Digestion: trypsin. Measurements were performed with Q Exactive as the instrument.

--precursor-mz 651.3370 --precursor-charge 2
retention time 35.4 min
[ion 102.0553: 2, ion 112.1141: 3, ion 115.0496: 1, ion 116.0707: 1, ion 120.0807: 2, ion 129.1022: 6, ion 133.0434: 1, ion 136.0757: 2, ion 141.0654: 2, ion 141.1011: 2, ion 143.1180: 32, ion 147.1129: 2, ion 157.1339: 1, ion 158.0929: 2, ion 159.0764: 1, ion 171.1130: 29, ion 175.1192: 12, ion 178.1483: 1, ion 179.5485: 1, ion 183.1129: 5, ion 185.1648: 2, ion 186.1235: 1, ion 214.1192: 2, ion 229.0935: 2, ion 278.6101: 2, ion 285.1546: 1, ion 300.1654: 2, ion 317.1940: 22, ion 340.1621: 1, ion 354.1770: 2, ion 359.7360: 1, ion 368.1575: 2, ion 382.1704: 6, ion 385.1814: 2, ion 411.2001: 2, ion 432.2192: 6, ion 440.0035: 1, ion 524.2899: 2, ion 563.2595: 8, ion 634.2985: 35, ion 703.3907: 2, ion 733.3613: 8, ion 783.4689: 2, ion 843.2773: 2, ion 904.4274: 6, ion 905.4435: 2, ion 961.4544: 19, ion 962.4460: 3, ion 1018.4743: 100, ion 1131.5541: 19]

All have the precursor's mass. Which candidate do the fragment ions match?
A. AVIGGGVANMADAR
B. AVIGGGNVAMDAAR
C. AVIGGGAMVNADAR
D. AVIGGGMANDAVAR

B. How many b and y ions match? 8 for A, 11 for B, 7 for C and 6 for D.

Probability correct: 0.99
Assignments: 175.1192: y1 | 317.1940: y3 | 432.2192: y4 | 563.2595: y5 | 634.2985: y6 | 733.3613: y7 | 904.4274: y9 | 961.4544: y10 | 1018.4743: y11 | 1131.5541: y12 | 171.1130: b2 | 158.0929: y1-17 | 300.1654: y3-17 | 143.1180: a2 | 115.0496: internal GG | 186.1235: internal NV-28 | 214.1192: internal NV | 229.0935: internal GGN | 285.1546: internal NVA